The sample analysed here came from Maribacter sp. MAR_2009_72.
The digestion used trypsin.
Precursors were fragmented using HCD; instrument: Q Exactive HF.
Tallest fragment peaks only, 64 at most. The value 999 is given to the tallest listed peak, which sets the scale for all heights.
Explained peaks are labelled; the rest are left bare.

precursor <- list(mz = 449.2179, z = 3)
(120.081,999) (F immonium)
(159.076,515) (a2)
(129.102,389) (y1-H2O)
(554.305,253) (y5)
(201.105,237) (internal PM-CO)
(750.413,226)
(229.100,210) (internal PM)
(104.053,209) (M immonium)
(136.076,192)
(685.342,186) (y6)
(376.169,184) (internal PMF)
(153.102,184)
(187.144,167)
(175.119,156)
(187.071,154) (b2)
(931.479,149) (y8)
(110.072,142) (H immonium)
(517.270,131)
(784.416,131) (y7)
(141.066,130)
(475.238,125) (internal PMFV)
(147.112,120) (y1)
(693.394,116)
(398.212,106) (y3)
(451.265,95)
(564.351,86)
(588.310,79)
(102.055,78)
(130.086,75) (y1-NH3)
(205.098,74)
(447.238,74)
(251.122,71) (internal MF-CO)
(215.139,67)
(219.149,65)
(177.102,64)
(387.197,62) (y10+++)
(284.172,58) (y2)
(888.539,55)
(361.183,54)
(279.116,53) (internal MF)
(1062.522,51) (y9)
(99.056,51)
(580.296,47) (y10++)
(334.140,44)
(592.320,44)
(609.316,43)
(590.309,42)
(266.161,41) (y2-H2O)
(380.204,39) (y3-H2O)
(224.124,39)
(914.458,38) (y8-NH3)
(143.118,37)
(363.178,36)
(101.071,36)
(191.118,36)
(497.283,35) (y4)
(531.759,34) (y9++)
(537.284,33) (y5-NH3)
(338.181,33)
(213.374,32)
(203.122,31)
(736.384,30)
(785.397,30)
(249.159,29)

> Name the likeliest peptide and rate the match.
1. DAPMFVMGVNHK	0.99